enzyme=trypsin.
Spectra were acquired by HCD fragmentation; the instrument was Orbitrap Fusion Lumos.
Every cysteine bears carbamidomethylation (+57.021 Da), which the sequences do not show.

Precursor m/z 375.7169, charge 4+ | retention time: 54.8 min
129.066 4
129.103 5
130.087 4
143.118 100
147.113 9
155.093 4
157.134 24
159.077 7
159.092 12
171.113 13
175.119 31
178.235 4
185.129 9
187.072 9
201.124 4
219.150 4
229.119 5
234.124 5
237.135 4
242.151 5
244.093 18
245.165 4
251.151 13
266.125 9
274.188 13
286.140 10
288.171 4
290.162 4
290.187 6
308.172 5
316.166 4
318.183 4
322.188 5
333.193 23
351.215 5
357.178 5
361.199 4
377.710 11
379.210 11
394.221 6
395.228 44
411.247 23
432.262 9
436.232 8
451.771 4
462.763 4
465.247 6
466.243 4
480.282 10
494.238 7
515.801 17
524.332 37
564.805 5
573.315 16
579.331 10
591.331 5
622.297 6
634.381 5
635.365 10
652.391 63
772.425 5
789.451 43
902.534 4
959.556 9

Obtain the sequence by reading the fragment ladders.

Neutral mass 1498.838 Da (precursor m/z 375.7169, 4+).

Beginning at water plus a proton (19.018), read the y ions from the C-terminus:
y1 175.119: +156.101 = R
y2 274.188: +99.069 = V
y3 411.247: +137.059 = H
y4 524.332: +113.085 = L/I
y5 652.391: +128.059 = Q
y6 789.451: +137.060 = H
y7 902.534: +113.083 = L/I
y8 959.556: +57.022 = G
From: last y ion; to: whole peptide (MH+); difference: 540.29 = a stretch of undetermined residues

b series, read from the N-terminus, beginning at a proton (1.007):
b2 185.129: +184.122 = a gap that could be A + L/I
b3 242.151: +57.022 = G

Between the cleavages of b 242.151 and y 959.556, by the precursor mass: 299.15 = a gap that could be L/I + W

That gives {184.122}G{299.15}GLHQLHVR; these steps do not settle the rest. L is written for L/I.

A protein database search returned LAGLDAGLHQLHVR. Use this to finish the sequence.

LA weighs 184.121, for the gap of 184.122.
LDA weighs 299.148, for the gap of 299.15.
Peptide mass: 1498.837 Da (calculated).

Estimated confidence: firm
Peak annotations: 143.118 int(GL-CO) | 652.391 y5 | 395.228 y6^2 | 789.451 y6 | 524.332 y4 | 175.119 y1 | 157.134 a2 | 411.247 y3 | 244.093 int(DAG) | 515.801 y9^2 | 573.315 y10^2 | 171.113 int(GL) | 274.188 y2 | 251.151 int(LH) | 379.210 int(LHQ) | 480.282 y8^2 | 635.365 y5-NH3 | 286.140 int(GLD) | 187.072 int(DA) | 266.125 int(HQ) | 185.129 b2 | 959.556 y8 | 436.232 int(GLHQ) | 159.077 int(DA-CO) | 394.221 y3-NH3 | 229.119 int(LD) | 242.151 b3 | 308.172 int(GLH) | 772.425 y6-NH3 | 357.178 int(AGLD) | 564.805 y10-NH3^2 | 129.066 int(AG) | 201.124 int(LD-CO) | 318.183 y5-NH3^2 | 237.135 int(HV) | 902.534 y7 | 451.771 y7^2